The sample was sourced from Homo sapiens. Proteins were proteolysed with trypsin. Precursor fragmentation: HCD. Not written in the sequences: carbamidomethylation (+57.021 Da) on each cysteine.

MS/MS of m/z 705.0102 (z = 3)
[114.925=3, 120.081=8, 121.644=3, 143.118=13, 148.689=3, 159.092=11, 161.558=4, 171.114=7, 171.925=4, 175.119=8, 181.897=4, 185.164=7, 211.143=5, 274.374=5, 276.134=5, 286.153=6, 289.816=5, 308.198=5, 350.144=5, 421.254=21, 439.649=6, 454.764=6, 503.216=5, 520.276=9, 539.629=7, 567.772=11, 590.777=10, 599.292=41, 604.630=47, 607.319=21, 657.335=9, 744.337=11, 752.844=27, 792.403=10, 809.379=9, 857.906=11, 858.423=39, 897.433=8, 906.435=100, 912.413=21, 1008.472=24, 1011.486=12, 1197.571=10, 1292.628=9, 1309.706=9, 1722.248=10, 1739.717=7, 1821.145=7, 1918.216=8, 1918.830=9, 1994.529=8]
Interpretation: GLMPPLPDHFSENAADFVR 99%
Mods: none
Formula: C95H141N25O28S
Calculated monoisotopic mass: 2112.0099 Da
Precursor mass error: -0.5 ppm
Matched intensity: 55%
Backbone bonds with an ion: 10 of 18
Neutral mass: 2112.009 Da
Order not shown by the fragments: G1-L2, P7-F10, S11-E12, N13-A14, A15-D16, F17-V18
Fragment annotation:
* 120.081 = imm. F
* 143.118 = a2
* 171.114 = b2
* 175.119 = y1
* 211.143 = int PL
* 308.198 = int PPL
* 350.144 = int PDH
* 421.254 = y3
* 520.276 = int PPLPD
* 604.630 = y16^3
* 607.319 = y5
* 657.335 = int PPLPDH
* 744.337 = y13-17^2
* 752.844 = y13^2
* 792.403 = y7
* 809.379 = y14^2
* 857.906 = y15^2
* 897.433 = y16-18^2
* 906.435 = y16^2
* 1008.472 = y9